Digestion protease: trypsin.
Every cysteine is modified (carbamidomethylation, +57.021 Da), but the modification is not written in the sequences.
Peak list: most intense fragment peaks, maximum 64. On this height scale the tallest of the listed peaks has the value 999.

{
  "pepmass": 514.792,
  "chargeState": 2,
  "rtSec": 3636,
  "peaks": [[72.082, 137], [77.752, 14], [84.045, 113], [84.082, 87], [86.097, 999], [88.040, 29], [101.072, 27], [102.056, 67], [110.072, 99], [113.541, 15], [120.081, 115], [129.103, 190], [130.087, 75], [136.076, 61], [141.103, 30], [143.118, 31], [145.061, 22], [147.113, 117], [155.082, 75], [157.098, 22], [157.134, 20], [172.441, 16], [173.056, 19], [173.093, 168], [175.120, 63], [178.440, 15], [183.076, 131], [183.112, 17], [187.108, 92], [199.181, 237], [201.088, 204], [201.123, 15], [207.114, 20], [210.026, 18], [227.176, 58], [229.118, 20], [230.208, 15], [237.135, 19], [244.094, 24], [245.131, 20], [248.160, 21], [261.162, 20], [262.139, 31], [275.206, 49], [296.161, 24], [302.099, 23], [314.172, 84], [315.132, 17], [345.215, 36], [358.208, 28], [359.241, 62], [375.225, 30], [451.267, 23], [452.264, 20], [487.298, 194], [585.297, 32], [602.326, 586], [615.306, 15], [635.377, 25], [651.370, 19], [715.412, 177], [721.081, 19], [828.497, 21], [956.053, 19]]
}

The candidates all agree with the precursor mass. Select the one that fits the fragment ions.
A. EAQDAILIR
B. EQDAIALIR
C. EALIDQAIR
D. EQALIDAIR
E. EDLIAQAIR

Selected: C, EALIDQAIR. Matched b and y ion counts: 3 for A, 1 for B, 9 for C, 2 for D and 3 for E.

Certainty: 0.99
Marked peaks: 84.045 = imm. E-H2O | 86.097 = imm. L/I | 88.040 = imm. D | 101.072 = imm. Q | 102.056 = a_1 | 173.093 = a_2 | 175.120 = y_1 | 183.076 = b_2-H2O | 199.181 = int LI-CO | 201.088 = b_2 | 201.123 = int ID-CO | 227.176 = int LI | 229.118 = int ID | 244.094 = int DQ | 296.161 = b_3-H2O | 314.172 = b_3 | 315.132 = int DQA | 358.208 = y_6++ | 359.241 = y_3 | 487.298 = y_4 | 585.297 = y_5-NH3 | 602.326 = y_5 | 715.412 = y_6 | 828.497 = y_7